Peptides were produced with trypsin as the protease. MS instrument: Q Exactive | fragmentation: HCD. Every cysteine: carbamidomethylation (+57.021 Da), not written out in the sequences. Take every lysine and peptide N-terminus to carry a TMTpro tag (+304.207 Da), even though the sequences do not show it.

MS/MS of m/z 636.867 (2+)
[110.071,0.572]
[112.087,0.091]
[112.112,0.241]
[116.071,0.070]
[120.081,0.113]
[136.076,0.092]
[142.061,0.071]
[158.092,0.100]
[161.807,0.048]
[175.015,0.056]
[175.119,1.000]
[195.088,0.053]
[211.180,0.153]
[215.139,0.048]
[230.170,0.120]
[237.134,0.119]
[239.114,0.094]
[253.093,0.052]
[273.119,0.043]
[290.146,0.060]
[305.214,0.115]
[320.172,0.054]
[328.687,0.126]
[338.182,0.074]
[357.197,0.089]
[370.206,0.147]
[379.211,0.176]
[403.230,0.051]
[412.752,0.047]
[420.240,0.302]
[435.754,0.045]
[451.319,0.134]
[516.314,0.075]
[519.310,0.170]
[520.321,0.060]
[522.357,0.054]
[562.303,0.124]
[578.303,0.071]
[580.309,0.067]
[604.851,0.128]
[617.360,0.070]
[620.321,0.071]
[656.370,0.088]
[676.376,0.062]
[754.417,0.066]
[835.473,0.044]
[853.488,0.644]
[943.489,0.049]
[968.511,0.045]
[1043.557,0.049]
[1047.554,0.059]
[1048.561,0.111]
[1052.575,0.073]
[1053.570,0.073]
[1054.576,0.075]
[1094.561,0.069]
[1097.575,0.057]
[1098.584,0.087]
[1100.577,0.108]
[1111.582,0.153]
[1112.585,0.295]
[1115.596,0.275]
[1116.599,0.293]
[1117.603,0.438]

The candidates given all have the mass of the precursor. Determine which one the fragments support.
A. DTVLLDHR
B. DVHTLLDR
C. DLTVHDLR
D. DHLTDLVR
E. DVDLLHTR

DVHTLLDR, candidate B. A count of matched b and y ions gives 3 for A, 12 for B, 5 for C, 3 for D and 5 for E.

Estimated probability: 0.99
Assignments: 110.071 -> H immonium; 112.087 -> R-NH3 immonium; 158.092 -> y1-NH3; 175.119 -> y1; 215.139 -> int TL; 237.134 -> int VH; 239.114 -> int HT; 273.119 -> y2-NH3; 290.146 -> y2; 305.214 -> whole tag; 320.172 -> int VHT-H2O; 338.182 -> int VHT; 370.206 -> b4-H2O++; 379.211 -> b4++; 403.230 -> y3; 420.240 -> b1; 435.754 -> b5++; 516.314 -> y4; 519.310 -> b2; 617.360 -> y5; 656.370 -> b3; 754.417 -> y6; 835.473 -> y7-H2O; 853.488 -> y7